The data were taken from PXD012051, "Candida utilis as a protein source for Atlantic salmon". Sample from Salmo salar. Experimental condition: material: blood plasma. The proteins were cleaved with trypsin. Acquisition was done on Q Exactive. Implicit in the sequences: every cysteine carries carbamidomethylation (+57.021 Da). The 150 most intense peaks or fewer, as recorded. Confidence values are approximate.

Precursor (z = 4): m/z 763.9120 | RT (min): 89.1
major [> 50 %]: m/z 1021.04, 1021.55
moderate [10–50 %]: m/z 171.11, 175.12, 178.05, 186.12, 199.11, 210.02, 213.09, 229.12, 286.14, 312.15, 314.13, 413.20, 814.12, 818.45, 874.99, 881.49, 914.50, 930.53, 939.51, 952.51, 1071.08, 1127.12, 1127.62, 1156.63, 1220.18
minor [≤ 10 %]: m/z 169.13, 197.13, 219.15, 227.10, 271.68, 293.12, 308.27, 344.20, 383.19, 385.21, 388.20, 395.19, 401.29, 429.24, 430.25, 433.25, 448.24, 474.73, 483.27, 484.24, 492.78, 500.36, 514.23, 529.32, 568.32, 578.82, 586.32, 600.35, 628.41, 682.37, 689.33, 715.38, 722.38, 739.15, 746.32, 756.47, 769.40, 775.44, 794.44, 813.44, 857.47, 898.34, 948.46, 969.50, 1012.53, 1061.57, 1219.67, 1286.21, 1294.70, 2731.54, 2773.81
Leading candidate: TPDVAMGKLVYEISVRHPESSQQVILR
Certainty: firm, 99%
Also possible: n/a
Mods: none; Monoisotopic mass: 3051.6175 Da; Precursor mass error: +0.4 ppm; Intensity explained: 68%; Bond coverage: 18 of 26; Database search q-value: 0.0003; Precursor neutral mass: 3051.619 Da; Residues whose order the peaks leave open: T1-P2, L9-V10, S14-H17, P18-E19
Assigned peaks: 175.12 y_1 +R, 401.29 y_3 +IL, 500.36 y_4 +V, 628.41 y_5 +Q, 756.47 y_6 +Q, 930.53 y_8 +SS, 1156.63 y_10 +PE, 578.82 y_10^2, 818.45 y_14^2, 874.99 y_15^2 +I, 939.51 y_16^2 +E, 1021.04 y_17^2 +Y, 1127.12 y_19^2 +LV, 794.44 y_20^3 +K, 1219.67 y_21^2 +G, 199.11 b_2 +TP, 314.13 b_3 +D, 413.20 b_4 +V, 484.24 b_5 +A, 1012.53 y_17-17^2, 1061.57 y_18-18^2, 395.19 b_4-18, 448.24 b_9-18^2, 171.11 a_2, 286.14 a_3, 385.21 a_4, 186.12 internal-GK, 213.09 internal-PD, 227.10 internal-PE, 293.12 internal-YE, 312.15 internal-PDV, 383.19 internal-PDVA, 388.20 internal-AMGK, 429.24 internal-EISV, 430.25 internal-MGKL, 514.23 internal-PDVAM, 1021.55 y_17^2+i, 1127.62 y_19^2+i, 1220.18 y_21^2+i